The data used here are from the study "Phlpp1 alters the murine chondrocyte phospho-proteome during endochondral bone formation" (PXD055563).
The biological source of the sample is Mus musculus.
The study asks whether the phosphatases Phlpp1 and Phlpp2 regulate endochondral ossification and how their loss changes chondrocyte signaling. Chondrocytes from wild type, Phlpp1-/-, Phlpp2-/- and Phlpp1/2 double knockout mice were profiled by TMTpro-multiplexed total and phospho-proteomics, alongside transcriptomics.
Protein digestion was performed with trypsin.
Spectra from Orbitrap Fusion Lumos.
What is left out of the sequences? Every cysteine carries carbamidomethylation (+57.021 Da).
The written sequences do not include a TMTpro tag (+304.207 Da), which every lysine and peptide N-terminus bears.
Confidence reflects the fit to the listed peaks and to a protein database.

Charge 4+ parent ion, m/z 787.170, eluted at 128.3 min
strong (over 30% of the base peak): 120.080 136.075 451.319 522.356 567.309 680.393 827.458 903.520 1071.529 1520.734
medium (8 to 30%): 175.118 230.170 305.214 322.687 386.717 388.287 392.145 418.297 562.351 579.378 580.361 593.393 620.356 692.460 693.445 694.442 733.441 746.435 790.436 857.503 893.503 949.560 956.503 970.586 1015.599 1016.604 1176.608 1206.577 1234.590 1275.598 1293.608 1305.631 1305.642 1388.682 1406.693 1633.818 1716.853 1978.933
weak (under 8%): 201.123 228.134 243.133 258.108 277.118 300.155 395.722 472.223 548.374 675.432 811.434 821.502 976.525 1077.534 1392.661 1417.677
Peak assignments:
y1	451.319
y2	522.356
y3	593.393
y4	694.442
y5	857.503
y6	970.586
b2	567.309
b3	680.393
b4	827.458
b5	956.503
b6	1071.529
b7	1234.590
b8	1305.631
b9	1392.661
int FE	277.118
int PTT	300.155
int FED	392.145
immonium F	120.080
immonium Y	136.075
tag ion	305.214
Plausible peptides:
1) FDIFEDYASPTTAAQTLLYTAAK (99%)
Modifications: only the fixed ones; Elemental formula: C133[13C]14H223N27[15N]4O44; Theoretical neutral mass: 3144.6516 Da; Explained intensity: 52%; Taxon: Mus musculus